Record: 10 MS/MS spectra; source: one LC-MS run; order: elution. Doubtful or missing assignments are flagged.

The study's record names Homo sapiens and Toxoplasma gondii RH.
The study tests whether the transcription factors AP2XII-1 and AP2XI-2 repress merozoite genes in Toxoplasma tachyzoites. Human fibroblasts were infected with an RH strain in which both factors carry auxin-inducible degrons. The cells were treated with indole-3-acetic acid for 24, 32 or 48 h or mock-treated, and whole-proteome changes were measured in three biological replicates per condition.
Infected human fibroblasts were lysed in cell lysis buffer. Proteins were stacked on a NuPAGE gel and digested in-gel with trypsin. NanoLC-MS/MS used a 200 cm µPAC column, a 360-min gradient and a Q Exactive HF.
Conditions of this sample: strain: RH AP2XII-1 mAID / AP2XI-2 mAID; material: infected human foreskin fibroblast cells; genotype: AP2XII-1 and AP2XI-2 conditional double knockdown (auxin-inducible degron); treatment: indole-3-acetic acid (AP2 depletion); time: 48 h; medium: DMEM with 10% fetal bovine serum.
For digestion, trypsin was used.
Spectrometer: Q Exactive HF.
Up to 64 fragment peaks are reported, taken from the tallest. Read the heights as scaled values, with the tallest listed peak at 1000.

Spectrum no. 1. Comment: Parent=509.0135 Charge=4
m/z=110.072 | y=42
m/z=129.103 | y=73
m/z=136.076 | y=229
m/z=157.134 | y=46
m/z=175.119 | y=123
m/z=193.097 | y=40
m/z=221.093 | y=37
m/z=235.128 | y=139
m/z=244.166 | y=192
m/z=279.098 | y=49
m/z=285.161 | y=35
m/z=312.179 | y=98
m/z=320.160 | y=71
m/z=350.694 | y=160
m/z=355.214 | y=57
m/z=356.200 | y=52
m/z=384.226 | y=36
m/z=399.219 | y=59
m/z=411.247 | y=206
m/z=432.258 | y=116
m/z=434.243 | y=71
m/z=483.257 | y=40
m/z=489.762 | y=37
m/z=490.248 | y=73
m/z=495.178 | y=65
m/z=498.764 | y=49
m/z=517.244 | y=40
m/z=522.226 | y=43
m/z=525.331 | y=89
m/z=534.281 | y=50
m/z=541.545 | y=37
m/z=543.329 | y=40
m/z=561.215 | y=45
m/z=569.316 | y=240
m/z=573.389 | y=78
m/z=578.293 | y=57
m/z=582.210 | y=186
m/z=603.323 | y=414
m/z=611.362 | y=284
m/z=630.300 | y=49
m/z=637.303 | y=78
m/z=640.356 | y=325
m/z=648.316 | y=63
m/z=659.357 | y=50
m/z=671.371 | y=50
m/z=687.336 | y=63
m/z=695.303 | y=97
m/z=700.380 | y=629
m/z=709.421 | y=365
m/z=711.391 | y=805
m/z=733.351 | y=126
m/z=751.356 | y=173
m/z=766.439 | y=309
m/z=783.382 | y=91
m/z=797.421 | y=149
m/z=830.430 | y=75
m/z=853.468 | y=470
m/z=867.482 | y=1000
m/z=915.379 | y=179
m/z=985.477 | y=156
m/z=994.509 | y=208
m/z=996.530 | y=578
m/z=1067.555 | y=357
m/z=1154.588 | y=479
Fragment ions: 175.119: y1 | 350.694: y8 2+ | 399.219: y9 2+ | 603.323: y7 | 700.380: y8 | 797.421: y9 | 830.430: b16 2+
Ranked matches:
1. M(+15.99)RTEPRPPAPSPPSAAAGAR (weak)
Measured neutral mass: 2032.025 Da

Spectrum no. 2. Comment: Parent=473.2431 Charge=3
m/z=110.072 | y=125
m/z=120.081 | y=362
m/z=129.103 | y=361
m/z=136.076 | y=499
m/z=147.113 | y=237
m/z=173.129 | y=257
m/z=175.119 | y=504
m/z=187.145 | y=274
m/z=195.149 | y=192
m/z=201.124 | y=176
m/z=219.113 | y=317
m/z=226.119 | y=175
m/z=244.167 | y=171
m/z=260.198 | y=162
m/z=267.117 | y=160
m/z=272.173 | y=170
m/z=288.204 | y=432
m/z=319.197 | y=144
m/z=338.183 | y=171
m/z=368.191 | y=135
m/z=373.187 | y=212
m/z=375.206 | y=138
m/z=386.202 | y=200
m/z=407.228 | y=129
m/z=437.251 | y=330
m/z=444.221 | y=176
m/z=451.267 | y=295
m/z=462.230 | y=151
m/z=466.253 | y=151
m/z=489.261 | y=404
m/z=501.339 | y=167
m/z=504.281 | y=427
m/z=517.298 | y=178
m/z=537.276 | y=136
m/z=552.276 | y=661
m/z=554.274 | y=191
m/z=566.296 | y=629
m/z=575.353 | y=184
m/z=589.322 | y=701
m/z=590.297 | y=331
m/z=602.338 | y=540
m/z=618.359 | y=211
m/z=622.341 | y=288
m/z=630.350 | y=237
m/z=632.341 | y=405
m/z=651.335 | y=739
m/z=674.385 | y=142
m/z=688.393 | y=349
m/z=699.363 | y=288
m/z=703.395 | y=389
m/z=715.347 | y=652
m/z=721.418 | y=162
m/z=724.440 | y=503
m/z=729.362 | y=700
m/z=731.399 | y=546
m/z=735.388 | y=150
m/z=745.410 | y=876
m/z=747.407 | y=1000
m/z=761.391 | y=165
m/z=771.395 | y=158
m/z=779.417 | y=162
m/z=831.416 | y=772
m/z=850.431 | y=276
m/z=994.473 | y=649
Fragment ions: 120.081: imm F | 136.076: imm Y | 175.119: y1 | 338.183: y2 | 444.221: b4-H2O | 451.267: y3 | 462.230: b4 | 566.296: y4 | 590.297: b5 | 729.362: y5
Ranked matches:
1. GFKEQVYDIYR (weak)
Measured neutral mass: 1416.707 Da

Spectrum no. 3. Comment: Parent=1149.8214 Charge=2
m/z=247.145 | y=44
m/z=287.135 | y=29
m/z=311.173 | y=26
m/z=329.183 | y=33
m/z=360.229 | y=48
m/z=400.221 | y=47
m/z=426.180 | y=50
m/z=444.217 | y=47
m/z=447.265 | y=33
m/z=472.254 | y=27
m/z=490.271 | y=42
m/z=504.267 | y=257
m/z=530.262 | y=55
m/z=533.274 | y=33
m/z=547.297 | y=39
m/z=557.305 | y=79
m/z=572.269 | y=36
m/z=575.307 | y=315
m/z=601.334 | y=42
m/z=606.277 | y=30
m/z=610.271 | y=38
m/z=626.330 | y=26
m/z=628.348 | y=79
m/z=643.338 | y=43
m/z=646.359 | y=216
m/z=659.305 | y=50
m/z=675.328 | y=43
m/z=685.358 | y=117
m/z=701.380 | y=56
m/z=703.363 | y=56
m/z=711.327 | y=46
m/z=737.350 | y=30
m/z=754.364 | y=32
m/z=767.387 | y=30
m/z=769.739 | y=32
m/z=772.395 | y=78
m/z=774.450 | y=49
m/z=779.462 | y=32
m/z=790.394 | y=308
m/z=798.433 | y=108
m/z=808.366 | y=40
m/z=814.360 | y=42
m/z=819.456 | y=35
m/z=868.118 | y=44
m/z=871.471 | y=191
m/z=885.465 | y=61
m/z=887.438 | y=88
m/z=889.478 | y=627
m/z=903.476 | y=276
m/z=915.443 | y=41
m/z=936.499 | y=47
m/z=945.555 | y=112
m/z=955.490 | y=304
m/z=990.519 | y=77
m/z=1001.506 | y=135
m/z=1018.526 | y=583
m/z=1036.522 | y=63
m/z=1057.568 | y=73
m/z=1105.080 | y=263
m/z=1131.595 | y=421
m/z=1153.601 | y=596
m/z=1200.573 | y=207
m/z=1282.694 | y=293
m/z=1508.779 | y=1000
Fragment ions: -
Ranked matches: none found
Measured neutral mass: 2297.628 Da

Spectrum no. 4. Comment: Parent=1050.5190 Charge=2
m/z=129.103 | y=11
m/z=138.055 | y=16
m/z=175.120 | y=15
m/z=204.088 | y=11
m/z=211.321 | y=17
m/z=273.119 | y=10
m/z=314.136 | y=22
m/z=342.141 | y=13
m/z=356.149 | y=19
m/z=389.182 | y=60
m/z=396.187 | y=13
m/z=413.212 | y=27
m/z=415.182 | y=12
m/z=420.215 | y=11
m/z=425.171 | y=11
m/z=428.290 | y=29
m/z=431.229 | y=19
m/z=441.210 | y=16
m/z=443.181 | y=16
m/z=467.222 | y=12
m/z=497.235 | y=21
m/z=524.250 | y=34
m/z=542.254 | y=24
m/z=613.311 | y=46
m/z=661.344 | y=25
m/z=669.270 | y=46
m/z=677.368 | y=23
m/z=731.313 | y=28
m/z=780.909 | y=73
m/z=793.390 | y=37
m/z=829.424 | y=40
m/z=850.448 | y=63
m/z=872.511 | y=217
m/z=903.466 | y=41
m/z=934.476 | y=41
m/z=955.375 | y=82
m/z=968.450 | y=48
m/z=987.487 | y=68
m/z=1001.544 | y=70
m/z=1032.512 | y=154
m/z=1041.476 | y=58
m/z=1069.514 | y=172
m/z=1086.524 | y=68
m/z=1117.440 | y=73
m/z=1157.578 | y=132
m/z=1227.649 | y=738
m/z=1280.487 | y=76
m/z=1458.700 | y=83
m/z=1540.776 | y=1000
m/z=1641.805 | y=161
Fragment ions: 129.103: y1-H2O | 273.119: b4 | 314.136: internal PTD | 342.141: b5-H2O | 415.182: internal TPTD | 441.210: b6-H2O | 542.254: b7-H2O | 669.270: internal PTDPEE | 872.511: y8 | 1001.544: y9 | 1227.649: y11 | 1540.776: y14 | 1641.805: y15
Ranked matches:
1. AGGSSVTPTDPEEPVSSLELK (strong)
Calculated mass: 2099.0270 Da
From protein: Phosphoglycerate mutase family protein (TGRH88_006120, A0A7J6KEB4)
Organism: Toxoplasma gondii
Measured neutral mass: 2099.023 Da

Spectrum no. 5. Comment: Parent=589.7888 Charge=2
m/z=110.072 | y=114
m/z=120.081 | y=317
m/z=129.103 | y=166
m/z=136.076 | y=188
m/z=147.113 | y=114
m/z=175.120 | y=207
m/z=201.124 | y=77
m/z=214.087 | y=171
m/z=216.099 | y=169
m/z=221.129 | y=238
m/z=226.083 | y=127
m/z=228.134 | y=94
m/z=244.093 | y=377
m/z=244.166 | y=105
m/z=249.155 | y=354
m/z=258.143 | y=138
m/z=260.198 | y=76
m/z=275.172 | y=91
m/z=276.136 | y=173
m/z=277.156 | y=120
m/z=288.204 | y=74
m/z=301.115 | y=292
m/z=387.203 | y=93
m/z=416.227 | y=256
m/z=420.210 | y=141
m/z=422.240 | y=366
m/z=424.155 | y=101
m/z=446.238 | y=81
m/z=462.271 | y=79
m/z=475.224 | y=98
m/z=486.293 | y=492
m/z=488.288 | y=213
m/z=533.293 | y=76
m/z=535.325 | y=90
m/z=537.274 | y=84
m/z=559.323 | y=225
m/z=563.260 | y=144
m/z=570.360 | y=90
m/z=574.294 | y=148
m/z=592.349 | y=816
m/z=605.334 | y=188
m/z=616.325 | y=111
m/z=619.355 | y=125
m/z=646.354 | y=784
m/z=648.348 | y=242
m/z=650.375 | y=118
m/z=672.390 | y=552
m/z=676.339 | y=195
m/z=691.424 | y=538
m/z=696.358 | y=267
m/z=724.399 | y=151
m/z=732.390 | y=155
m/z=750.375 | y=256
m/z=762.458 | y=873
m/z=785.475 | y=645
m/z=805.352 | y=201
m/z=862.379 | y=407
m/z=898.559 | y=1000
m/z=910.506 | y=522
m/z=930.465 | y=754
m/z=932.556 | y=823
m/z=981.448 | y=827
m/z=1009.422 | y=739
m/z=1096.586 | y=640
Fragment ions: 120.081: imm F | 129.103: y1-H2O | 136.076: imm Y | 147.113: y1 | 221.129: a2 | 258.143: y5-H2O 2+ | 420.210: y4 | 533.293: y5 | 696.358: y6 | 930.465: y8
Ranked matches:
1. TFSFYLSEGK (moderate)
Measured neutral mass: 1177.563 Da
Likely also present: NEGLAVGLFQK (2+), giving 244.093: b2 | 275.172: y2 | 301.115: b3 | 422.240: y3 | 535.325: y4 | 592.349: y5 | 932.556: y9

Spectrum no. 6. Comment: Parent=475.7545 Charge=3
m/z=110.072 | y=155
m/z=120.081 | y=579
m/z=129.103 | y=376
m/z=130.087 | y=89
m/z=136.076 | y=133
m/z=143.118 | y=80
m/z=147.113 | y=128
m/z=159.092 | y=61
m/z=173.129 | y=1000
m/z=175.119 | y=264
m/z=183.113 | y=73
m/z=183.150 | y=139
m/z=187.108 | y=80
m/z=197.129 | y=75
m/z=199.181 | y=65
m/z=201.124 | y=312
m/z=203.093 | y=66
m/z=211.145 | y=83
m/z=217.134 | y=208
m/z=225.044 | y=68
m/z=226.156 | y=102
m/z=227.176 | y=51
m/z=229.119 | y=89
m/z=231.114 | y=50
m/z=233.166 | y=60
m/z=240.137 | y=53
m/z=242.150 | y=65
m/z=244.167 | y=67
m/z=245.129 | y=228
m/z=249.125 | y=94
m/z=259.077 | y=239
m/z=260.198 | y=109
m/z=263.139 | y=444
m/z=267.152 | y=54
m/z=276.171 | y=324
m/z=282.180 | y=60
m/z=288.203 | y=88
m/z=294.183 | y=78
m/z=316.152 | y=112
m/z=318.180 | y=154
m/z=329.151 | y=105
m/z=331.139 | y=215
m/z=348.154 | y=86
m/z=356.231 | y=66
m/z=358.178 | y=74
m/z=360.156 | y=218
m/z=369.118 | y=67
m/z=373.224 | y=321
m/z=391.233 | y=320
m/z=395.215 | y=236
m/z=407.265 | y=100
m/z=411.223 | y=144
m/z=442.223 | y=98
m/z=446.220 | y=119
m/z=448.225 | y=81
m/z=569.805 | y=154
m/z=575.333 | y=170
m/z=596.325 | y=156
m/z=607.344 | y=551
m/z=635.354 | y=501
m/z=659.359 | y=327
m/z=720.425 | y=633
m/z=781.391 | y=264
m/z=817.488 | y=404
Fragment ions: -
Ranked matches: unassigned
Measured neutral mass: 1424.242 Da

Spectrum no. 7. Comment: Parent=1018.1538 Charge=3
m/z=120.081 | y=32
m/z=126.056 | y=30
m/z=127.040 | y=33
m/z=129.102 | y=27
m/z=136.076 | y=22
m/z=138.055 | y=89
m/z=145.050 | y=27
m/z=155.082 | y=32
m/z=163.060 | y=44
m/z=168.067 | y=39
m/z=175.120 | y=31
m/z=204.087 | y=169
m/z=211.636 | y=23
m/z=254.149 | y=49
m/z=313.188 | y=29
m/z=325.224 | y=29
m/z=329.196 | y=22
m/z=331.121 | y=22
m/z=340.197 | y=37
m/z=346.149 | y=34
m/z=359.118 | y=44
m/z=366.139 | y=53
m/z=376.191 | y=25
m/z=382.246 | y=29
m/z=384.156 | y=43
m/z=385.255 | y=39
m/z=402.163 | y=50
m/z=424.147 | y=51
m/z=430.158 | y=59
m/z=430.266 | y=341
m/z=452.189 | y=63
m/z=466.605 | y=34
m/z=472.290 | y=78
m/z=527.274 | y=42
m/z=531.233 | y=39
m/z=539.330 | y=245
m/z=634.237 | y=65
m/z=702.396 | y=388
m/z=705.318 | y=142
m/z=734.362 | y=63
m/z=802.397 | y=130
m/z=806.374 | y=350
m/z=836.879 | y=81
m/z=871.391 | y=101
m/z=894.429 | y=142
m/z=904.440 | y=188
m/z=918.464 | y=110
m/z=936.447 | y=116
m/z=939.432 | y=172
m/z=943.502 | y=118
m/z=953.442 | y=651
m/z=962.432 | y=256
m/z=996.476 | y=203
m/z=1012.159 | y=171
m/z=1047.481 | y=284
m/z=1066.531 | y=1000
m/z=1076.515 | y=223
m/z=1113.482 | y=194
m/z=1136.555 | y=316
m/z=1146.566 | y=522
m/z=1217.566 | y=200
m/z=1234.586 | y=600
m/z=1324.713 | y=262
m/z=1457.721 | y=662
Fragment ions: -
Ranked matches: no reliable match
Measured neutral mass: 3051.440 Da

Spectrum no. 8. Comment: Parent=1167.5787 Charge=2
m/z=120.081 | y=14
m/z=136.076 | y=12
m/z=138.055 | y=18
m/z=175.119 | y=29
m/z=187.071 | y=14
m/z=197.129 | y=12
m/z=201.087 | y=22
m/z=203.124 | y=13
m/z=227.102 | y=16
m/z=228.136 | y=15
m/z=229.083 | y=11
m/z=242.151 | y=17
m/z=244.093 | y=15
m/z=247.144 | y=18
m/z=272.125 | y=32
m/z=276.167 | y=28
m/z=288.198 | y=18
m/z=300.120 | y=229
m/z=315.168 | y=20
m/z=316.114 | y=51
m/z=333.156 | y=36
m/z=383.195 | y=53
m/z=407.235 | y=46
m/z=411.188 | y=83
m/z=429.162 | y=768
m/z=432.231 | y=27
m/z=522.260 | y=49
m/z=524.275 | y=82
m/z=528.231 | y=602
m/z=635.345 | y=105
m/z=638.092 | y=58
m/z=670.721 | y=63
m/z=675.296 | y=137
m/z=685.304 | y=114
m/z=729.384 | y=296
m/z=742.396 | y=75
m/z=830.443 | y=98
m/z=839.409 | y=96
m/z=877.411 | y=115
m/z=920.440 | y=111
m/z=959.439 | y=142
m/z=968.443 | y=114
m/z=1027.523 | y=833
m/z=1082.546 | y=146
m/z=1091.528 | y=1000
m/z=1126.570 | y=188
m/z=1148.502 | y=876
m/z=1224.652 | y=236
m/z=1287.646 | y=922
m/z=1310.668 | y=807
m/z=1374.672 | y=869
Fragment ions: -
Ranked matches: no peptide assigned
Measured neutral mass: 2333.143 Da

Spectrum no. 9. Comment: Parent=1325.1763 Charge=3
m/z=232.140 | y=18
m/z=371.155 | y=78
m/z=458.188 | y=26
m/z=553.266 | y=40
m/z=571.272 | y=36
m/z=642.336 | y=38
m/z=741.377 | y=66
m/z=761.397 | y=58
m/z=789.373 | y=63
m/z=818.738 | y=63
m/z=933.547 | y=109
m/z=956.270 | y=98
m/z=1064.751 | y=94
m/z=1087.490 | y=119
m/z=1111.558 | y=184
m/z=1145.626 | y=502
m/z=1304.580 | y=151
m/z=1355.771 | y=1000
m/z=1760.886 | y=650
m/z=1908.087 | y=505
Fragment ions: -
Ranked matches: no confident match
Measured neutral mass: 3972.507 Da

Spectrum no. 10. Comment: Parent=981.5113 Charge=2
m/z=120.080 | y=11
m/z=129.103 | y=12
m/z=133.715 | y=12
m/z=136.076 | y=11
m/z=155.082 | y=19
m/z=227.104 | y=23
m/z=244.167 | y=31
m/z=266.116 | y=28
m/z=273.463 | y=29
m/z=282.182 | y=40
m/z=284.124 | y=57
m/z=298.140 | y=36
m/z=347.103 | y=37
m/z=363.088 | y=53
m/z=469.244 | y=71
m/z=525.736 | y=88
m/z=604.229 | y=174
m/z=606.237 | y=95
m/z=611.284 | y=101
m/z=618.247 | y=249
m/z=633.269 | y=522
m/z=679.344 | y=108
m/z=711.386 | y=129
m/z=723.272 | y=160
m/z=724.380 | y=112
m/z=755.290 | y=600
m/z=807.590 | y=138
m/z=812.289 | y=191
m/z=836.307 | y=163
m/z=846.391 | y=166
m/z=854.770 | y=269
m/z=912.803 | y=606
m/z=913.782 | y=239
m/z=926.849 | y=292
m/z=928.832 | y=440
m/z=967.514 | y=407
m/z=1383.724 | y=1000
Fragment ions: 120.080: imm F | 136.076: imm Y | 967.514: y7 | 1383.724: b11
Ranked matches:
1. VPYIEQHQFKLC(+57.02)IMR (very weak)
Measured neutral mass: 1961.008 Da